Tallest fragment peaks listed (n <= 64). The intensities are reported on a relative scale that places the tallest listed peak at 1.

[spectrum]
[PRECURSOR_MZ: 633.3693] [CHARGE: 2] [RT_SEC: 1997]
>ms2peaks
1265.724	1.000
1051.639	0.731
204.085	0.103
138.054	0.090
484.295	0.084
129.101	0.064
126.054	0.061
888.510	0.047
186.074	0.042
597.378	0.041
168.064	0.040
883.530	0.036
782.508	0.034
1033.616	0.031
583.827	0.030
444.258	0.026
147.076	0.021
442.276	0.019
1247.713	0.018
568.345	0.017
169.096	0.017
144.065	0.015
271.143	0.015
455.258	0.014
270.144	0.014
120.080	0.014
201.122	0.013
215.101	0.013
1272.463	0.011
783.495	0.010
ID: VDPATGKLPGGRV-[-0.9840]
Assignment confidence: 99%
Modified residues: amidation on the C-terminus; Molecular formula: C55H96N18O16; Explained intensity: 77%; Bonds covered: 6 of 12; From protein: Uncharacterized protein (CELE_F15E6.10, Q4R130); Stretches of unproven order: P3-A4, G6-K7, P9-V13
Interpreted peaks: precursor (1265.72), y11 (1051.64), y5 (484.30), y6 (597.38), y9 (883.53), y8 (782.51), y11-H2O (1033.62), y12 2+ (583.83), y9 2+ (442.28), PATGKL internal (568.35), PATGK internal (455.26), PAT internal (270.14), b2 (215.10)

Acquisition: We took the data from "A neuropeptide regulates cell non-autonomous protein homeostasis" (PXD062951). Sample source (organism): Caenorhabditis elegans. Experimental condition: material: whole worms (adult hermaphrodites); time: day 2 of adulthood; medium: liquid culture with E. coli OP50; extract: methanol/water/acetic acid peptide extract, delipidated, size-excluded, C18 desalted. The spectra come from peptides that were not subjected to protease digestion. Spectrometer: Q Exactive.